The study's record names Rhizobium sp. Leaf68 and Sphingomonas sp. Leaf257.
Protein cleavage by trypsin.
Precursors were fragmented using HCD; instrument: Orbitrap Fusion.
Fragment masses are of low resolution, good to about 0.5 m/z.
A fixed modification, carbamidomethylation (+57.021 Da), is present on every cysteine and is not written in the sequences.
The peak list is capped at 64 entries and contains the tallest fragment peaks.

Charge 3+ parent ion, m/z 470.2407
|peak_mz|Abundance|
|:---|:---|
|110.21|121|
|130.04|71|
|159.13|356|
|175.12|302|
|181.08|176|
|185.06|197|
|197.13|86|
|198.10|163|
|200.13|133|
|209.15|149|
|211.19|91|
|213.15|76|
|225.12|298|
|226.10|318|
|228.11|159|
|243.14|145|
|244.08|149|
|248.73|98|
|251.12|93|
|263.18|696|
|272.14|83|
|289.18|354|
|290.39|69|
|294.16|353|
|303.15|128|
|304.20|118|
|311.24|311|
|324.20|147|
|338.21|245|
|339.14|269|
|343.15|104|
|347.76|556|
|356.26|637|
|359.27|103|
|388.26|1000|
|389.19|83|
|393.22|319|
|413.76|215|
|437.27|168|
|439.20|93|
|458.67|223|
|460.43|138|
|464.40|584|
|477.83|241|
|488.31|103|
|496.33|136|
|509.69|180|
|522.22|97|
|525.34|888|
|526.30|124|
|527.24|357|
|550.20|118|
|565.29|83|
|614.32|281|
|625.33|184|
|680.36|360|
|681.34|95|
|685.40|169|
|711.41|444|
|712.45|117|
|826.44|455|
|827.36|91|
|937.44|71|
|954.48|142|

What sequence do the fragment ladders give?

The precursor at m/z 470.2407, charge 3+, has a neutral mass of 1407.700 Da.

y series, C-terminal end first, starting from the mass of water plus a proton (19.018):
y1 175.12: +156.10 = R
y2 289.18: +114.06 = N
y3 388.26: +99.08 = V
y4 525.34: +137.08 = H
y5 711.41: +186.07 = W
y6 826.44: +115.03 = D
y7 954.48: +128.04 = K/Q
MH+ minus the last y ion: 454.23 = a stretch of undetermined residues

What the steps support is {454.23}(K/Q)DWHVNR; they leave the rest open.

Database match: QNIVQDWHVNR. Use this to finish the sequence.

QNIV accounts for the 454.23 gap (calc. 454.254).
Its calculated mass is 1407.701 Da, and the precursor gives 1407.700.

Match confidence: 99%
Interpreted peaks:
- y1, 175.12
- y2, 289.18
- y3, 388.26
- y4, 525.34
- y4++, 263.18
- y5, 711.41
- y6, 826.44
- y6++, 413.76
- y7, 954.48
- y7++, 477.83
- y8++, 527.24
- b2, 243.14
- y2-NH3, 272.14
- y7-NH3, 937.44
- b2-H2O, 225.12
- b2-NH3, 226.10
- b3-H2O, 338.21
- b4-H2O, 437.27
- b6-H2O, 680.36
- b3 or y5++, 356.26
- p-H2O+++, 464.40
- H immonium, 110.21
- W immonium, 159.13
- y3 isotope, 389.19
- y4 isotope, 526.30
- b6-H2O isotope, 681.34
- y5 isotope, 712.45
- y6 isotope, 827.36